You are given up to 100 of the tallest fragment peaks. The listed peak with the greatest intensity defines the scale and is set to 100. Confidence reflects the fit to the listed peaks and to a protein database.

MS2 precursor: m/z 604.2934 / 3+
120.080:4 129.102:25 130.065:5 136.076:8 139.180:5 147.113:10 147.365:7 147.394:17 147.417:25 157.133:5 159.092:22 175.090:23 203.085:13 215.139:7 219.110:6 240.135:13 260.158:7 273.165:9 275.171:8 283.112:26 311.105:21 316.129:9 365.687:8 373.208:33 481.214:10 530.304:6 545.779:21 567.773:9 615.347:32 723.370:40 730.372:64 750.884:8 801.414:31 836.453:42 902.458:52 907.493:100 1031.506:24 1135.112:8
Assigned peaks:
147.11 → y1
373.21 → y3
615.35 → y6
730.37 → y7
365.69 → y7²⁺
801.41 → y8
902.46 → y9
1031.51 → y10
750.88 → y14²⁺
311.11 → b2
481.21 → b4
129.10 → y1-H2O
283.11 → a2
316.13 → int. WE
136.08 → Imm-Y
159.09 → Imm-W
Proposed sequence: M(+15.99)YGLLWETADGGKPEK [secure]
Molecular formula: C81H123N19O26S
Backbone bonds with an ion: 9 of 15
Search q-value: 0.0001
Measured neutral mass: 1809.858 Da
Order not shown by the fragments: M1-Y2, G3-L4, L5-W6, G11-K13, P14-E15

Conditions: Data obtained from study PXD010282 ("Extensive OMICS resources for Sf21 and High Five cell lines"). Species listed for the study: Spodoptera frugiperda and Trichoplusia ni. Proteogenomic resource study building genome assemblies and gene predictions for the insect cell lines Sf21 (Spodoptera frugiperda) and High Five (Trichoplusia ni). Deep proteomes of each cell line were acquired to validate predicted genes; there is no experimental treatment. The sample: strain: High Five; material: cells; extract: tryptic peptides, high pH reversed-phase prefractionated; method: MaxQuant Andromeda peak list, HCD FTMS. Digestion protease: trypsin. The peak lists were processed by MaxQuant, which moves fragments of known charge to their 1+ m/z.